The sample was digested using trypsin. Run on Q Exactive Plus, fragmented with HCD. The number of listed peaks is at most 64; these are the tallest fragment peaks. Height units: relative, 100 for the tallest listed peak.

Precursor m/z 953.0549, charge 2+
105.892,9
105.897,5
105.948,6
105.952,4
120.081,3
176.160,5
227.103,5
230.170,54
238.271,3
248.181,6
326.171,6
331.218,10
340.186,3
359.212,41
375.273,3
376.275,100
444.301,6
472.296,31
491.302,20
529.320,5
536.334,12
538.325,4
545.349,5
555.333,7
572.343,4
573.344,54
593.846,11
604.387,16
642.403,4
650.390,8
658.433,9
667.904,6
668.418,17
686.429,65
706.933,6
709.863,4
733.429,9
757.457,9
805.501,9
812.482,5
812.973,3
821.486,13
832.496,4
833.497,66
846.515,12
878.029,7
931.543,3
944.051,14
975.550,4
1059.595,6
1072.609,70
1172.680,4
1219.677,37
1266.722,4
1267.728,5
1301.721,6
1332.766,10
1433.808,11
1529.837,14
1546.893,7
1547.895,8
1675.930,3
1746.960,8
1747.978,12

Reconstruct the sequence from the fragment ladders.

Precursor m/z = 953.0549, charge = 2+, neutral mass = 1904.095 Da.

Reading the y ions from the C-terminus, with water plus a proton (19.018) as the start:
y1 376.275: +357.257 = K(+229.16)
y2 491.302: +115.027 = D
y3 604.387: +113.085 = L/I
y4 733.429: +129.042 = E
y5 846.515: +113.086 = L/I
y6 975.550: +129.035 = E
y7 1072.609: +97.059 = P
y8 1219.677: +147.068 = F
y9 1332.766: +113.089 = L/I
y10 1433.808: +101.042 = T
y11 1546.893: +113.085 = L/I
From the last y ion up to MH+: 358.21 = E with the terminal +229.16

b series read N-terminus first; origin at a proton (1.007):
b1 359.212: +358.205 = E with the terminal +229.16
b2 472.296: +113.084 = L/I
b3 573.344: +101.048 = T
b4 686.429: +113.085 = L/I
b5 833.497: +147.068 = F
b7 1059.595: +226.098 = a gap (could be E + P, in either order)
b8 1172.680: +113.085 = L/I
b9 1301.721: +129.041 = E
b11 1529.837: +228.116 = a gap (could be D + L/I, or E + V, in either order)
MH+ minus water minus the last b ion: 357.25 = K(+229.16)

The peptide (tmt)-ELTIFPELEIDK(tmt) is the match, with a theoretical mass of 1904.091 Da. The masses do not tell L from I, so that choice is not read from the ladders.

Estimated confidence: high
Interpreted peaks:
120.08  imm. F
227.10  int(PE)
230.17  tag ion
331.22  a1
340.19  int(PEL)
359.21  b1
376.28  y1
444.30  a2
472.30  b2
491.30  y2
545.35  a3
555.33  b3-H2O
573.34  b3
604.39  y3
658.43  a4
668.42  b4-H2O
686.43  b4
733.43  y4
805.50  a5
833.50  b5
846.52  y5
944.05  precursor-H2O++
975.55  y6
1059.60  b7
1072.61  y7
1172.68  b8
1219.68  y8
1301.72  b9
1332.77  y9
1433.81  y10
1529.84  b11
1546.89  y11
1547.90  y11 13C